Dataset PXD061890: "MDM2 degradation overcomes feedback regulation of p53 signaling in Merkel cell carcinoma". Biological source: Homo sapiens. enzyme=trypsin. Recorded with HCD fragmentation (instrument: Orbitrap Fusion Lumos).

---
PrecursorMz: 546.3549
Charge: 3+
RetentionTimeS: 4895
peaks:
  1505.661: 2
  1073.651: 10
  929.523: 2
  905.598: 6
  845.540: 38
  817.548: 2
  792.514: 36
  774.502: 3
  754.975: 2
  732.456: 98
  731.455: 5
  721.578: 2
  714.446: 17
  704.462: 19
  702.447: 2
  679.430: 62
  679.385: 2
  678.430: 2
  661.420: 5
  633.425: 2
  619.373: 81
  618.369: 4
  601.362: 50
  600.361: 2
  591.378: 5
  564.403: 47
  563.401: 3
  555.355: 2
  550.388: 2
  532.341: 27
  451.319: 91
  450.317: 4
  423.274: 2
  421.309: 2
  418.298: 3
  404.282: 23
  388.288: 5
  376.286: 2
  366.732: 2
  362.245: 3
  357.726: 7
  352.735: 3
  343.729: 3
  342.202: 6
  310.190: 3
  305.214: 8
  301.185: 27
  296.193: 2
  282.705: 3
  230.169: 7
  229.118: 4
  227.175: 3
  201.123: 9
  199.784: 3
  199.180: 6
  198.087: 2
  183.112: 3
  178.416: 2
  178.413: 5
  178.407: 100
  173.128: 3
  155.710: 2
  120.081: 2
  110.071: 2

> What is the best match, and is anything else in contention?
[+304.2071]-VQSLILDLK[+304.2071] [near certain]

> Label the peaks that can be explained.
173.128 -> internal SL-CO; 183.112 -> internal SL-H2O; 199.180 -> internal LI-CO; 201.123 -> internal SL; 227.175 -> internal LI; 229.118 -> internal LD; 282.705 -> y2^2; 305.214 -> tag ion; 342.202 -> internal ILD; 376.286 -> a1; 404.282 -> b1; 451.319 -> y1; 532.341 -> b2; 564.403 -> y2; 591.378 -> a3; 601.362 -> b3-H2O; 619.373 -> b3; 661.420 -> y3-H2O; 679.430 -> y3; 704.462 -> a4; 714.446 -> b4-H2O; 732.456 -> b4; 774.502 -> y4-H2O; 792.514 -> y4; 817.548 -> a5; 845.540 -> b5; 905.598 -> y5; 1073.651 -> b7

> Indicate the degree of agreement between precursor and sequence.
The calculated m/z equals 546.3546; accordingly, the error equals +0.5 ppm.

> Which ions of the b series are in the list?
b1, b2, b3, b4, b5 and b7.